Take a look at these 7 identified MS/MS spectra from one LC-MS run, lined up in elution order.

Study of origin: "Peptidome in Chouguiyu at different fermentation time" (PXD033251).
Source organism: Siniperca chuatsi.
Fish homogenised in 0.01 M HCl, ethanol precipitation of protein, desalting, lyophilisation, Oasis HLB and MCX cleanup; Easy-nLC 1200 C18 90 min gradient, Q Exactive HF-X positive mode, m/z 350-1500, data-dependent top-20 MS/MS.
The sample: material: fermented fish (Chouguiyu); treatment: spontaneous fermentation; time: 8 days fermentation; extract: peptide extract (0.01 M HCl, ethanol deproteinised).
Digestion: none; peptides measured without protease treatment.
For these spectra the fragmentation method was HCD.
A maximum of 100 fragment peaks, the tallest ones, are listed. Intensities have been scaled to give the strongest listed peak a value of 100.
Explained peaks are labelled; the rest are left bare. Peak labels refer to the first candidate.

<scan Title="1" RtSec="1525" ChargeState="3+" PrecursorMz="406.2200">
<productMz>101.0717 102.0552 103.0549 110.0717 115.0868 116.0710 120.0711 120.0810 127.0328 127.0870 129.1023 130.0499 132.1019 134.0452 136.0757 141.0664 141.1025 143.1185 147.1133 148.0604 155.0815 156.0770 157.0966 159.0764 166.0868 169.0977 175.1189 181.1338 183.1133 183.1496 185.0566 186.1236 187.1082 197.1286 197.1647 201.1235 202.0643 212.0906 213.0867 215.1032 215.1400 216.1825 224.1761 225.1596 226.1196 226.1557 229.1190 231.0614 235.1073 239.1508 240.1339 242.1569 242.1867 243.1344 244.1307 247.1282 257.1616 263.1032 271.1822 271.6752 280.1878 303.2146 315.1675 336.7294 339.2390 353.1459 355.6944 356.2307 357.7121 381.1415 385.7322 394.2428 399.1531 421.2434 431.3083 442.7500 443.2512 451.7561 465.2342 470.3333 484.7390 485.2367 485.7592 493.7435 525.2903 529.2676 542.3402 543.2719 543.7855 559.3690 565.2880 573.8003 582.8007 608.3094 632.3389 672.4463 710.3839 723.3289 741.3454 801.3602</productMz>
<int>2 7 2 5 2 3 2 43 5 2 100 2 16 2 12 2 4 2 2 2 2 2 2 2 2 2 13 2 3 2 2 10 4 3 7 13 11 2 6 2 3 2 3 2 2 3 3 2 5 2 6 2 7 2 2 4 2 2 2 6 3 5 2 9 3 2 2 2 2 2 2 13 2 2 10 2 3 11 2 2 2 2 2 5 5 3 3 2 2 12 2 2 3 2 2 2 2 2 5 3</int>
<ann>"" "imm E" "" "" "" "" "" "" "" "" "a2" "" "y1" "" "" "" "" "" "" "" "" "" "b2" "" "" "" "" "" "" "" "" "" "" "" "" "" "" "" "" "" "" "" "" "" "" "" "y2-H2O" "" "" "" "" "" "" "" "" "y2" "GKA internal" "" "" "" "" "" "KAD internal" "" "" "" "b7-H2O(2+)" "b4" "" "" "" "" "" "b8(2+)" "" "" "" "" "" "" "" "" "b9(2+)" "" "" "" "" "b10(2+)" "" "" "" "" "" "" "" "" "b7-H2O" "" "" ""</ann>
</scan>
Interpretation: VGKADKEIEDL 0.98
Explained intensity: 29% | Source protein: Troponin I (B9VJM2)

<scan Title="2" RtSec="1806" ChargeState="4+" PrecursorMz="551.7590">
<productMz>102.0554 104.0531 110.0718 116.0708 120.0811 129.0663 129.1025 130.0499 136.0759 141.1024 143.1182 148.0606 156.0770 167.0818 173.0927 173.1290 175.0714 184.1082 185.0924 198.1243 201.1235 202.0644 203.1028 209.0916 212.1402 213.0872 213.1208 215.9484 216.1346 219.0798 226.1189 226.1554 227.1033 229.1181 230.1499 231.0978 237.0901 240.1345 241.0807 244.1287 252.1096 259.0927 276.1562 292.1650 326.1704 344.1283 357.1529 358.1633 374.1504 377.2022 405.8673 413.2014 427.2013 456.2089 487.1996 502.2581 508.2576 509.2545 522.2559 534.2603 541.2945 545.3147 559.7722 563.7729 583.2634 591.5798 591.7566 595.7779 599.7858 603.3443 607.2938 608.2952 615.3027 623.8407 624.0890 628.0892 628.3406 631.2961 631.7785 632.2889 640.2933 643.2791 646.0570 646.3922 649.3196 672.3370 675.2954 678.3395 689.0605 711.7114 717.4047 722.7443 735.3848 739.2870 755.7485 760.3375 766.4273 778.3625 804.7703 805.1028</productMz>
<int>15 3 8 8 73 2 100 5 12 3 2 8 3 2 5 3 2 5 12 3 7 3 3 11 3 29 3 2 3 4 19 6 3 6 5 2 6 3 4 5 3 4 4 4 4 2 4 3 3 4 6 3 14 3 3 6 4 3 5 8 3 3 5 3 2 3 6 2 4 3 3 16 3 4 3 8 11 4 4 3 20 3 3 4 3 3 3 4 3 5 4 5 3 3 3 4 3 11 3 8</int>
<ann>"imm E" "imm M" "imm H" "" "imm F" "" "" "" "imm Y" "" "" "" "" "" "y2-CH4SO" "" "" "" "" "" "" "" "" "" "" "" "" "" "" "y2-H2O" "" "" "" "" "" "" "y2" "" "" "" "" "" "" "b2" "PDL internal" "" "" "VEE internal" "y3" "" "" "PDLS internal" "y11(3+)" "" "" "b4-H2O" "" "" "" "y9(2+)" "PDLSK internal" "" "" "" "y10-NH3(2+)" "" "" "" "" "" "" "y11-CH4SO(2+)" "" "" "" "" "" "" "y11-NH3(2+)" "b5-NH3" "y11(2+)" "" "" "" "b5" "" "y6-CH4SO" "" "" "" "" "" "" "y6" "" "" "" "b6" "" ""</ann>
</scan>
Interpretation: YKVEEEFPDLSKHNNHM[+15.9949]A 0.90
Explained intensity: 35% | Source protein: creatine kinase (C7ASM1)

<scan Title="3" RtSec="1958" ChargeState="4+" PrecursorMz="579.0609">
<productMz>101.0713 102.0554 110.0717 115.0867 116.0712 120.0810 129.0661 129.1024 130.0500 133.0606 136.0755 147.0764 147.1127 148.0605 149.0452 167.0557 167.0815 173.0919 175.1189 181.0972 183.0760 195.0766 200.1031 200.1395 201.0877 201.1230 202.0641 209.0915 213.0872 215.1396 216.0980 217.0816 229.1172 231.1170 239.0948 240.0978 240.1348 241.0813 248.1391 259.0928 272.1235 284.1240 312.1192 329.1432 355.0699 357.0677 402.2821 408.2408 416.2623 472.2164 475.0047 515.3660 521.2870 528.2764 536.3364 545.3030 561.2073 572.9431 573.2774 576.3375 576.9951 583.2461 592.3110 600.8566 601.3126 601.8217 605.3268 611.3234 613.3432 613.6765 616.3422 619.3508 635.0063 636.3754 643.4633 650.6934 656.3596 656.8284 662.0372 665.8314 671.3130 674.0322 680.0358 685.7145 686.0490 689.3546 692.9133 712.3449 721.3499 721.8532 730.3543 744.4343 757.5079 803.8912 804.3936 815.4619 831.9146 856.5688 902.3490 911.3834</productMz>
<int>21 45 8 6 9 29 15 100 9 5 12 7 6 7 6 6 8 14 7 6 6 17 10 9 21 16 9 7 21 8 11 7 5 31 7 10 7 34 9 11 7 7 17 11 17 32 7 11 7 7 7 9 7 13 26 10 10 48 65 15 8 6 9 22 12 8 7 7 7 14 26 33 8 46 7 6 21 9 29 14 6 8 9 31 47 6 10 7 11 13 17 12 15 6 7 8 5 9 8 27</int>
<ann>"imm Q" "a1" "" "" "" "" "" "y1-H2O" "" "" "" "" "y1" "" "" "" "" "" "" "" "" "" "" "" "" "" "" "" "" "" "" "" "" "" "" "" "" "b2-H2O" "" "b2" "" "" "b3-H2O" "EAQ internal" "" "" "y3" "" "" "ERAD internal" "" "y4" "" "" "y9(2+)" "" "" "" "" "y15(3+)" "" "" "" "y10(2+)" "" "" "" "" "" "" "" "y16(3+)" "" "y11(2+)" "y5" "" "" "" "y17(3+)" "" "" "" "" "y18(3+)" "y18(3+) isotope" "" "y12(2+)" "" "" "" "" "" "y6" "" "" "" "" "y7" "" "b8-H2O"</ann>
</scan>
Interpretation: EEAQERADIAESQVNKLRVK 0.99
Explained intensity: 40%
Likely also present: QFEEEQEAKAELQR/3 at m/z 578.95, with y1 (175.12); y3 (416.26); y4 (545.30); y5 (616.34); y6 (744.43)

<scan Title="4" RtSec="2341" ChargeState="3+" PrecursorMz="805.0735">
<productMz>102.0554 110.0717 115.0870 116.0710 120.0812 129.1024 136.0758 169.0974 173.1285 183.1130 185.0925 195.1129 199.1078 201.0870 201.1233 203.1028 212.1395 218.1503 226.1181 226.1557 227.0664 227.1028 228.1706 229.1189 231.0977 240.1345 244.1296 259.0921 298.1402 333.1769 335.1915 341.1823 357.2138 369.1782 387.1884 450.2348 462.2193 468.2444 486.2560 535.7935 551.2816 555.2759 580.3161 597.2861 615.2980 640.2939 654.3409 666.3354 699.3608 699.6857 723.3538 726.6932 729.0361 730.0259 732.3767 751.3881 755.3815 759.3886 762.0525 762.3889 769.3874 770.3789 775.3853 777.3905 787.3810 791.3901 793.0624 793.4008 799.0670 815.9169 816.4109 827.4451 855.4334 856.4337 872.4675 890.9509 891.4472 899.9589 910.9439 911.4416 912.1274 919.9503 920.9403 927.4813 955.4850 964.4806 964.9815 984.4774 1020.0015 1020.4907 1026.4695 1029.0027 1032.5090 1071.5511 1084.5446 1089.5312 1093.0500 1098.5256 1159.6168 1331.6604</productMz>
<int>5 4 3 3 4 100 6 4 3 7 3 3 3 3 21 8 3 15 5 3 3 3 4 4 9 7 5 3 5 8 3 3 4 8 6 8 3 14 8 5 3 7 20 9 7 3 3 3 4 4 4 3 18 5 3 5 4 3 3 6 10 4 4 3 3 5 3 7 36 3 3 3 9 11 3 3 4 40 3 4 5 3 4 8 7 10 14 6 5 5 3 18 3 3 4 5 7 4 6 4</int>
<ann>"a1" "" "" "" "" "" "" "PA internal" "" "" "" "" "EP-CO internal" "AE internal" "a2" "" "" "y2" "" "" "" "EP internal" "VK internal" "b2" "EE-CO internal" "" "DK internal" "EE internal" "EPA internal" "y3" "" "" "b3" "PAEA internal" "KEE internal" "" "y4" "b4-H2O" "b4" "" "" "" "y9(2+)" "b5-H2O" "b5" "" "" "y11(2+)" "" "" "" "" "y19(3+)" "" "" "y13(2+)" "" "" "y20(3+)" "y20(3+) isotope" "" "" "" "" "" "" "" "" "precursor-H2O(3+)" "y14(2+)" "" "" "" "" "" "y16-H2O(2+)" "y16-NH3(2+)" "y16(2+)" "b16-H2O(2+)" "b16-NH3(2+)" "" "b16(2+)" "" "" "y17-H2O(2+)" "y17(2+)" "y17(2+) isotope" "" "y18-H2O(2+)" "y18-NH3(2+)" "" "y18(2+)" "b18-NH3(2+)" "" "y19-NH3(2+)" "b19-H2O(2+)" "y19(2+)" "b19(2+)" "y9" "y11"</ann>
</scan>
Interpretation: EVKEEPAEAVGDWRKNIEDKA 0.99
Explained intensity: 55% | Source protein: Troponin I (B9VJM2)

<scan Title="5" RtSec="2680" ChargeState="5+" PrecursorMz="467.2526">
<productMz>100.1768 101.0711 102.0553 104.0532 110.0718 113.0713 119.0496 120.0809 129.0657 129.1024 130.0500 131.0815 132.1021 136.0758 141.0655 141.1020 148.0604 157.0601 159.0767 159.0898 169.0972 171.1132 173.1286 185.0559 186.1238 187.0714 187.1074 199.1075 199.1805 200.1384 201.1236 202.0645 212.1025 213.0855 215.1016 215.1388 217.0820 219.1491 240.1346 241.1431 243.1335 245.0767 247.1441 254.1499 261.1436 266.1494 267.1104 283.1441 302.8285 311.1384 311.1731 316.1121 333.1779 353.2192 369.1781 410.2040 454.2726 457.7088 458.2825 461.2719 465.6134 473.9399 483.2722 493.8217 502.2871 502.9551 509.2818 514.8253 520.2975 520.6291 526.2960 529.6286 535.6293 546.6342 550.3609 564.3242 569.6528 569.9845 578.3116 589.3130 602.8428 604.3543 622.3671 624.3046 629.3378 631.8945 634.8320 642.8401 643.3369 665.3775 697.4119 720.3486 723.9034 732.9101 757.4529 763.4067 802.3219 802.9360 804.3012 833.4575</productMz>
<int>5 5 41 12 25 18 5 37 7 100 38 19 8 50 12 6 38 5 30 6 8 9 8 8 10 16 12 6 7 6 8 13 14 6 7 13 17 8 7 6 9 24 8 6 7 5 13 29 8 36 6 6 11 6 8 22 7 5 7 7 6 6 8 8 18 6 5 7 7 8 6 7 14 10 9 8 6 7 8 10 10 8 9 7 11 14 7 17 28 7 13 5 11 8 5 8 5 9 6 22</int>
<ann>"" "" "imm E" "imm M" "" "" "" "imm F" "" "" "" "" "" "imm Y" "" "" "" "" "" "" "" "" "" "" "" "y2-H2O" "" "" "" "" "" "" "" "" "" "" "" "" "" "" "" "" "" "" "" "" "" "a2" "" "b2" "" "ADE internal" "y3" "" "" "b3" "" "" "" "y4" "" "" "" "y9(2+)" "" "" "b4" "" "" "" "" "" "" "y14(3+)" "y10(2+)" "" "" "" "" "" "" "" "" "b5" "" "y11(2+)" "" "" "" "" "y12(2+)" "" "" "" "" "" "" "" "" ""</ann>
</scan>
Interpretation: YFVVDADEMYLKGKLVKKEG 0.99
Explained intensity: 27%

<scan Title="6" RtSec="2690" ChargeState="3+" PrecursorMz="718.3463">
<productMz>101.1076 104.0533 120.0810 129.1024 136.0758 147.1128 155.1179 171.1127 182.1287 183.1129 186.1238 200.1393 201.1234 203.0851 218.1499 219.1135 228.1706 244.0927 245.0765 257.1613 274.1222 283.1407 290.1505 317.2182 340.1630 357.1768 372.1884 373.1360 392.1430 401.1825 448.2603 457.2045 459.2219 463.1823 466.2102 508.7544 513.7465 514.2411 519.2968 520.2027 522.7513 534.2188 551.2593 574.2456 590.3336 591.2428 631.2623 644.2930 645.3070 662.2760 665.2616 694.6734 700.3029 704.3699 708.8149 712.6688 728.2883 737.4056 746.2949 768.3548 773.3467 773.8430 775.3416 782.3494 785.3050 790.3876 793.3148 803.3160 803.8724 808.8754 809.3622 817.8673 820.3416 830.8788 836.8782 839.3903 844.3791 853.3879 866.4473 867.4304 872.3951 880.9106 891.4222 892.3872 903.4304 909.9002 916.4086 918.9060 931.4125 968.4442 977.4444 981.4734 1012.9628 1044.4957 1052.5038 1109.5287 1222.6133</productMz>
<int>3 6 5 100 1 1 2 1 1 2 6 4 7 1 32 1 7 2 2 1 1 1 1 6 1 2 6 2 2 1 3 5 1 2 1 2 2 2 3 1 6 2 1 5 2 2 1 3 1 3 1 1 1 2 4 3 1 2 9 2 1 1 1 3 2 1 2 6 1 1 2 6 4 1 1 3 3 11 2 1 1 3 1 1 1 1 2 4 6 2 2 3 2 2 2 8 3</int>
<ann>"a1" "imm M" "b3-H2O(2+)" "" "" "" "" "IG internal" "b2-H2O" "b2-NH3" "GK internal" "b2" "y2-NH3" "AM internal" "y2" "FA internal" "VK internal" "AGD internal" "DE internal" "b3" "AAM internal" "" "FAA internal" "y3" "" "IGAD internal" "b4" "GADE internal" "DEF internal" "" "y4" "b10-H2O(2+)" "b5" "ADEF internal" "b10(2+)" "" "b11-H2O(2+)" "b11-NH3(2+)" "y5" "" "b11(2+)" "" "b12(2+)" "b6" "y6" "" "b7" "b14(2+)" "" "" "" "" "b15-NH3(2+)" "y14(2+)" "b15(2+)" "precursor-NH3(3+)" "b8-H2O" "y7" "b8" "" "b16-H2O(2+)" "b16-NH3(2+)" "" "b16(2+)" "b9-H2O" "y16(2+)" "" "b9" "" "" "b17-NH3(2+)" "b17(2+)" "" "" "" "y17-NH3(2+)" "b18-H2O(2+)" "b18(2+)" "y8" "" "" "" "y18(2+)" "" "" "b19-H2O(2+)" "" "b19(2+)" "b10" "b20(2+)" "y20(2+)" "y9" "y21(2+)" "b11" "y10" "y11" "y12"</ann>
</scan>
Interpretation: KAGDSDGDGKIGADEFAAMVKA 0.99
Explained intensity: 62% | Source protein: Parvalbumin (D2KQG1)

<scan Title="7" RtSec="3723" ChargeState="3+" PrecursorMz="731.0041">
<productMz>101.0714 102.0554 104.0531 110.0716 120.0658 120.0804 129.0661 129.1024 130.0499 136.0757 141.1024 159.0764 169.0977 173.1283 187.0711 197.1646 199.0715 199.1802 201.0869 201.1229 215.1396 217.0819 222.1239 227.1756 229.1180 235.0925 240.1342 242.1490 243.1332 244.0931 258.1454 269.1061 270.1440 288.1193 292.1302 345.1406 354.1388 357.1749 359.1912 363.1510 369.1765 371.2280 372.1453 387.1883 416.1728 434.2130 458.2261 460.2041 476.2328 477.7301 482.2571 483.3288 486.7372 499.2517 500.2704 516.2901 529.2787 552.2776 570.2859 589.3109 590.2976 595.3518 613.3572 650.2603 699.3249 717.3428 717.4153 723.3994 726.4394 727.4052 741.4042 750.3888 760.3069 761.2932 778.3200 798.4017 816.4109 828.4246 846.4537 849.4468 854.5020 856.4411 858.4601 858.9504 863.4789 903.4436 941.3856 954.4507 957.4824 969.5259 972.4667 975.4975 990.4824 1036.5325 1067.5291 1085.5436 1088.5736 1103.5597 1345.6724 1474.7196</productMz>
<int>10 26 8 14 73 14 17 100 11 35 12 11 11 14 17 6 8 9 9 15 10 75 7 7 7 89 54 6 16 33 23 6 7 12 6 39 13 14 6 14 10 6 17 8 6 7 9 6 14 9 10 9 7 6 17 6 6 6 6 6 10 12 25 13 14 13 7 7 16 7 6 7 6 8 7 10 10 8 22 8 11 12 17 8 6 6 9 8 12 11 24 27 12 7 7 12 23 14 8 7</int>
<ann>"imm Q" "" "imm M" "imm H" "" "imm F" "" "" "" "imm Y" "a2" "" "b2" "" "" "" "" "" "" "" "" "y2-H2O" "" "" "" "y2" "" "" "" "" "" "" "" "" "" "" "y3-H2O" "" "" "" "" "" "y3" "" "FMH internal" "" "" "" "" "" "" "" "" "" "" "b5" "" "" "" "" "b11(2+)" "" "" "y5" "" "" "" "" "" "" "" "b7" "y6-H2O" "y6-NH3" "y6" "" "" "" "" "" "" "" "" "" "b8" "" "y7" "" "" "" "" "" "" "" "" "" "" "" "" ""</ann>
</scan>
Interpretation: APPHIFSISDNAYQFMHTD 0.99
Explained intensity: 25%